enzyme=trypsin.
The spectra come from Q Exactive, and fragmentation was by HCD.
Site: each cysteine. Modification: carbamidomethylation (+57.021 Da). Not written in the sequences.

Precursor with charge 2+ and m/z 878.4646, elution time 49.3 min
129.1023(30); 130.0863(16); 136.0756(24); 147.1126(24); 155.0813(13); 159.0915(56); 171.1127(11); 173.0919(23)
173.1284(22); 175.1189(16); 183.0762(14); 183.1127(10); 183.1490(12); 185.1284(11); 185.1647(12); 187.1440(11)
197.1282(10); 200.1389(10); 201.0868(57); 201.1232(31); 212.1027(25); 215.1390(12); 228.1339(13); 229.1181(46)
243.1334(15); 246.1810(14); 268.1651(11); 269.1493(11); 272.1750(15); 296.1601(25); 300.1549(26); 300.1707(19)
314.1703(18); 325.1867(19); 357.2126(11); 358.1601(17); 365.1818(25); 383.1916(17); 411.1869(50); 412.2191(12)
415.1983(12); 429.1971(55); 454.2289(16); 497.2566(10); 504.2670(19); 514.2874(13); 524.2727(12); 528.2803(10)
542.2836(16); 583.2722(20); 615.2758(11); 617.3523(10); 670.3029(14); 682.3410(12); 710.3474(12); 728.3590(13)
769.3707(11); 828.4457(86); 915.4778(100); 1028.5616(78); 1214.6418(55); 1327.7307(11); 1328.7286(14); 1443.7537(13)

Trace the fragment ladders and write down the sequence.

The precursor at m/z 878.4646, charge 2+, has a neutral mass of 1754.915 Da.

y ladder, starting at 19.018 for water plus a proton, read from the C-terminus:
y1 147.1126: +128.0948 = K
y2 246.1810: +99.0684 = V
y4 504.2670: +258.0860 = a mass that would fit E + E
y5 617.3523: +113.0853 = L/I
y7 828.4457: +211.0934 = a gap that may be N + P (this step gives no order)
y8 915.4778: +87.0321 = S
y9 1028.5616: +113.0838 = L/I
y10 1214.6418: +186.0802 = W
y11 1327.7307: +113.0889 = L/I
From the end of the y ladder to the whole peptide (MH+): 428.19 = a stretch that the mass alone does not identify

From the N-terminus, the b series, with one proton (1.007) as its origin:
b2 201.0868: +200.0795 = a gap that may be A + E (this step gives no order)
b3 314.1703: +113.0835 = L/I
b4 429.1971: +115.0268 = D
b5 542.2836: +113.0865 = L/I
b6 728.3590: +186.0754 = W

Putting the steps together: [200.0795]LDLWLS[211.0934]L[258.0860]VK. This is not a full sequence. Leu and Ile weigh the same, so both are written L.

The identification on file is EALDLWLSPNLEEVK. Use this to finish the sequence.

EA accounts for the 200.0795 gap (calc. 200.080).
PN accounts for the 211.0934 gap (calc. 211.096).
EE accounts for the 258.0860 gap (calc. 258.085).
Calculated mass 1754.909 Da; observed 1754.915 Da.

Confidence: 99%
Peaks accounted for: y8 at 915.48; y7 at 828.45; y9 at 1028.56; b2 at 201.09; immonium W at 159.09; b4 at 429.20; y10 at 1214.64; b4-H2O at 411.19; internal-LD at 229.12; internal-LS at 201.12; y1-H2O at 129.10; internal-ALD at 300.15; b3-H2O at 296.16; internal-PN at 212.10; y1 at 147.11; a2 at 173.09; internal-LS-CO at 173.13; internal-PNLEE at 583.27; internal-PNL at 325.19; internal-LW at 300.17; y4 at 504.27; b3 at 314.17; internal-EEV at 358.16; internal-PNLE at 454.23; y1-NH3 at 130.09; b5 at 542.28; internal-LE at 243.13; internal-LW-CO at 272.18; b2-H2O at 183.08; y2 at 246.18; y11+i at 1328.73; b6 at 728.36; internal-NL at 228.13; a5 at 514.29; b6-H2O at 710.35; b5-H2O at 524.27; internal-DLW at 415.20; internal-LSPN at 412.22; internal-LE-CO at 215.14; internal-PNLEEV at 682.34; y11 at 1327.73; y3-H2O at 357.21; internal-AL at 185.13; y5 at 617.35; internal-LDLW at 528.28; internal-NL-CO at 200.14; internal-LS-H2O at 183.11